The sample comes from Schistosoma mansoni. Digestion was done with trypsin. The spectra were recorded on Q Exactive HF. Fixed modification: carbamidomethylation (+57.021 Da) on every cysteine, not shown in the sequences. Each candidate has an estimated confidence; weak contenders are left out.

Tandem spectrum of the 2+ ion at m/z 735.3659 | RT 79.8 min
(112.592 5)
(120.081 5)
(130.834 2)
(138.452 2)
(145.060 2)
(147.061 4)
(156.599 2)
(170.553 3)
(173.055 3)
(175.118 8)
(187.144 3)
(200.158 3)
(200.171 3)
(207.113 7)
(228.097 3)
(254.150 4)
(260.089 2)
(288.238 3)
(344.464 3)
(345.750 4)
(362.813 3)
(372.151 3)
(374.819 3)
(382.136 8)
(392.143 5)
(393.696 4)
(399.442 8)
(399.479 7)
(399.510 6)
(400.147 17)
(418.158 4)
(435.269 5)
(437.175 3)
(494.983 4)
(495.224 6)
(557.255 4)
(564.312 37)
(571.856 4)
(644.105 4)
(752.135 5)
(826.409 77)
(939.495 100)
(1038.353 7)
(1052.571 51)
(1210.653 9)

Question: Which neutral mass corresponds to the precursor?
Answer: Using (m/z − 1.00728) × 2, the mass is 1468.717 Da.

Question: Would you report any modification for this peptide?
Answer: None to report.

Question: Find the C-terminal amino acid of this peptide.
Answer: Arginine, written R.

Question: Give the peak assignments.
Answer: y1 (175.118), y3 (435.269), y4 (564.312), y6 (826.409), y7 (939.495), y8 (1052.571), y10 (1210.653), b2 (173.055), b3 (260.089), b5 (418.158), b5-H2O (400.147), a2 (145.060), internal-FDE (392.143), immonium F (120.081)

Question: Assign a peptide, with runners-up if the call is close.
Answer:
* DGSGTIIFDEFLR (confidence 0.99)

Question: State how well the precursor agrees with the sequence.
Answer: Using the theoretical m/z of 735.3672, one obtains an error of -1.7 ppm.

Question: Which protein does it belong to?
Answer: Calcyphosine/tpp, putative (C4Q2F2), residues 90 to 102.

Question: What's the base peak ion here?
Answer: The ion observed at m/z 939.495 is y7. It represents the last 7 residues (IFDEFLR), charge 1+.

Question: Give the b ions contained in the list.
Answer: b2, b3 and b5.